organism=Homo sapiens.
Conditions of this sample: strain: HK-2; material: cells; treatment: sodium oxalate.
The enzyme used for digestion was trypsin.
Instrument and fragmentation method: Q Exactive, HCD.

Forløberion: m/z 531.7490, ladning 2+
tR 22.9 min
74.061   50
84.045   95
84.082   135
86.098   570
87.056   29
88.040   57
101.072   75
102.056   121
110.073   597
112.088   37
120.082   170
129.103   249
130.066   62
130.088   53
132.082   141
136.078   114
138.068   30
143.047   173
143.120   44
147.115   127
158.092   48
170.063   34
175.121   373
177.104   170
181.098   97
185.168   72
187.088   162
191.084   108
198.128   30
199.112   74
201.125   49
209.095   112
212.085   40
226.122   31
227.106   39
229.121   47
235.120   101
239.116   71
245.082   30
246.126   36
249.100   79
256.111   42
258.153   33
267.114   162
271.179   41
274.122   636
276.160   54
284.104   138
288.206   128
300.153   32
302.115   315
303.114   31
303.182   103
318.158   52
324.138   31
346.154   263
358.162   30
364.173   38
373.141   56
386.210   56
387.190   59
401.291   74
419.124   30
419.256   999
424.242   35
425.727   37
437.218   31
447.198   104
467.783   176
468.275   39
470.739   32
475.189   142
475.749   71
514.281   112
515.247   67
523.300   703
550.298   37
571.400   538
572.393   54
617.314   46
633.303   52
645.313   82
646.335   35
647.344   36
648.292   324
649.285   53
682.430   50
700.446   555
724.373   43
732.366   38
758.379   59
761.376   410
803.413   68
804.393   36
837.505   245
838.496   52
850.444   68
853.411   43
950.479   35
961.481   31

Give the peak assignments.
{"immonium E-H2O": 84.045, "immonium K-NH3": 84.082, "immonium L/I": 86.098, "a1": 88.040, "immonium Q": 101.072, "immonium E": 102.056, "y1-H2O": 129.103, "y1-NH3": 130.088, "y1": 147.115, "a2": 274.122, "y2": 276.160, "b2-H2O": 284.104, "b2": 302.115, "internal-DEQ": 373.141, "y3-H2O": 386.210, "y3-NH3": 387.190, "y4-H2O": 515.247, "y5": 648.292, "y6": 761.376}

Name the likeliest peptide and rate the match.
DWIDEQEK (probable)